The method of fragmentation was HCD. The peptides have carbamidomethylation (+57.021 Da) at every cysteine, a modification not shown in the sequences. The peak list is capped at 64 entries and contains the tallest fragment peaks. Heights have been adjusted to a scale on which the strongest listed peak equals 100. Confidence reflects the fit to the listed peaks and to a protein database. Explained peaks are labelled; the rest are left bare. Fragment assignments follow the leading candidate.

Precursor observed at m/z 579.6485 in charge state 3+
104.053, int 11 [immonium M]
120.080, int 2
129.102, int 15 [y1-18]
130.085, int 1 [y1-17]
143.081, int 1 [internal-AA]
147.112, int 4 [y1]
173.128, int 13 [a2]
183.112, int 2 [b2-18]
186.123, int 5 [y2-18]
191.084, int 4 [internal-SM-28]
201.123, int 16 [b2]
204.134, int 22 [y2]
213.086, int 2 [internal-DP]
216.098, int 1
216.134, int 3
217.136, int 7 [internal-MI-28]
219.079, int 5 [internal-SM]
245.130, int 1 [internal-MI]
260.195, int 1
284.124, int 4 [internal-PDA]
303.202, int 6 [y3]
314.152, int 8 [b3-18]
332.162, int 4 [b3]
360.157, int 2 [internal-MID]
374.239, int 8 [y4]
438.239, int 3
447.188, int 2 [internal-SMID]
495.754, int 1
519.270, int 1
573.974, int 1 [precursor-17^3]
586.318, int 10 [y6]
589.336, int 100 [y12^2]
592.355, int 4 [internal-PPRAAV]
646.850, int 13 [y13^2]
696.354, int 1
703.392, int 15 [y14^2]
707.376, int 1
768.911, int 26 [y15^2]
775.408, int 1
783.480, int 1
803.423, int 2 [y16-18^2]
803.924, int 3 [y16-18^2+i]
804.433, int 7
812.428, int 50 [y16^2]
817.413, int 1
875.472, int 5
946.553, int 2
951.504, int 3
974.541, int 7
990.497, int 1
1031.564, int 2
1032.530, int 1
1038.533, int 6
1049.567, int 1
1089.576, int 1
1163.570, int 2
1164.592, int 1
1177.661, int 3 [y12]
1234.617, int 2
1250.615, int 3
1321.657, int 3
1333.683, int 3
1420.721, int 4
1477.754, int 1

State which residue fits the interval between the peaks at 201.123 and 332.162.
Observed 131.039, residue mass 131.040, matched to methionine (M).

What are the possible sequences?
ISMIDPPRAAVPDAVGK, 0.99

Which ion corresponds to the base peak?
The peak at m/z 589.336 is the ion y12^2, which here means the last 12 residues (PPRAAVPDAVGK), charge 2+.

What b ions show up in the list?
b2 and b3.